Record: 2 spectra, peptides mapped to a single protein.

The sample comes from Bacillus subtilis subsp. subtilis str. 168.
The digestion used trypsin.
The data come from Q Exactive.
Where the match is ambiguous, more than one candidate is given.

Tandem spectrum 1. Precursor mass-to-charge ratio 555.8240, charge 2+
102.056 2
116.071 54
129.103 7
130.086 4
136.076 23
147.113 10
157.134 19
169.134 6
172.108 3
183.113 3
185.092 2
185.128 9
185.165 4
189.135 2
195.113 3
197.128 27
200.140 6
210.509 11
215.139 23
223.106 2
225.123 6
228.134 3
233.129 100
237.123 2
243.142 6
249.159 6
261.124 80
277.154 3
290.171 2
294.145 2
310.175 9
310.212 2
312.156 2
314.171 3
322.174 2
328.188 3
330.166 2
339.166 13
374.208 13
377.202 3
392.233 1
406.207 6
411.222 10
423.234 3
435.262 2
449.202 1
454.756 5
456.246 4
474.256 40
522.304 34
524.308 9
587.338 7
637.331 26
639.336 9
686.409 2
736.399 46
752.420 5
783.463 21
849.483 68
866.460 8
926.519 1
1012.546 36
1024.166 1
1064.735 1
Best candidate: ALE(me)PVIPSE(me)K
How sure: strong
Identified fragments:
102.056 2 ?
116.071 54 ?
129.103 7 y1-H2O
130.086 4 y1-NH3
136.076 23 ?
147.113 10 y1
157.134 19 a2
169.134 6 ?
172.108 3 ?
183.113 3 ?
185.092 2 ?
185.128 9 b2
185.165 4 ?
189.135 2 ?
195.113 3 ?
197.128 27 ?
200.140 6 ?
210.509 11 ?
215.139 23 ?
223.106 2 ?
225.123 6 ?
228.134 3 ?
233.129 100 ?
237.123 2 ?
243.142 6 ?
249.159 6 ?
261.124 80 ?
277.154 3 ?
290.171 2 y2
294.145 2 ?
310.175 9 b3-H2O
310.212 2 ?
312.156 2 ?
314.171 3 ?
322.174 2 ?
328.188 3 b3
330.166 2 ?
339.166 13 ?
374.208 13 ?
377.202 3 y3
392.233 1 y7^2
406.207 6 ?
411.222 10 ?
423.234 3 ?
435.262 2 ?
449.202 1 ?
454.756 5 y8-H2O^2
456.246 4 y4-H2O
474.256 40 y4
522.304 34 ?
524.308 9 b5
587.338 7 y5
637.331 26 ?
639.336 9 ?
686.409 2 y6
736.399 46 ?
752.420 5 ?
783.463 21 y7
849.483 68 ?
866.460 8 ?
926.519 1 y8
1012.546 36 ?
1024.166 1 ?
1064.735 1 ?

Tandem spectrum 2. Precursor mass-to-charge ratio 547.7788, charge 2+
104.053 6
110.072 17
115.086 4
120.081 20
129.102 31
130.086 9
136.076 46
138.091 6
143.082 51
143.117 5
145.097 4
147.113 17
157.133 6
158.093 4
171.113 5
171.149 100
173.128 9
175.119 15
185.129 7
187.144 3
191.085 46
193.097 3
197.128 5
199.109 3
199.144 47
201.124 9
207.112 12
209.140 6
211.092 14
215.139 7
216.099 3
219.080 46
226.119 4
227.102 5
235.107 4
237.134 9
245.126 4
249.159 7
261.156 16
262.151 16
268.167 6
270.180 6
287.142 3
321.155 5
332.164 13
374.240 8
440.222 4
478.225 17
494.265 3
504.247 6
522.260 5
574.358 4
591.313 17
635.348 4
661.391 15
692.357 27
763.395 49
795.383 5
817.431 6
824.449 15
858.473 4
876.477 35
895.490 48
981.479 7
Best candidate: SMLATLSESR
How sure: very strong
Identified fragments:
104.053 6 Imm-M
110.072 17 ?
115.086 4 ?
120.081 20 ?
129.102 31 ?
130.086 9 ?
136.076 46 ?
138.091 6 ?
143.082 51 ?
143.117 5 ?
145.097 4 ?
147.113 17 ?
157.133 6 ?
158.093 4 y1-NH3
171.113 5 ?
171.149 100 ?
173.128 9 ?
175.119 15 y1
185.129 7 ?
187.144 3 ?
191.085 46 a2
193.097 3 ?
197.128 5 ?
199.109 3 ?
199.144 47 ?
201.124 9 ?
207.112 12 ?
209.140 6 ?
211.092 14 ?
215.139 7 ?
216.099 3 ?
219.080 46 b2
226.119 4 ?
227.102 5 ?
235.107 4 ?
237.134 9 ?
245.126 4 y2-NH3
249.159 7 ?
261.156 16 ?
262.151 16 y2
268.167 6 ?
270.180 6 ?
287.142 3 ?
321.155 5 ?
332.164 13 b3
374.240 8 ?
440.222 4 ?
478.225 17 y4
494.265 3 ?
504.247 6 b5
522.260 5 ?
574.358 4 ?
591.313 17 y5
635.348 4 ?
661.391 15 ?
692.357 27 y6
763.395 49 y7
795.383 5 ?
817.431 6 ?
824.449 15 ?
858.473 4 y8-H2O
876.477 35 y8
895.490 48 ?
981.479 7 ?

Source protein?
Polyribonucleotide nucleotidyltransferase (pnp, P50849).

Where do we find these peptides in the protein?
ALEPVIPSEK (411-420), SMLATLSESR (537-546).

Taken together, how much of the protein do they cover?
20 of 705 residues; coverage 3%.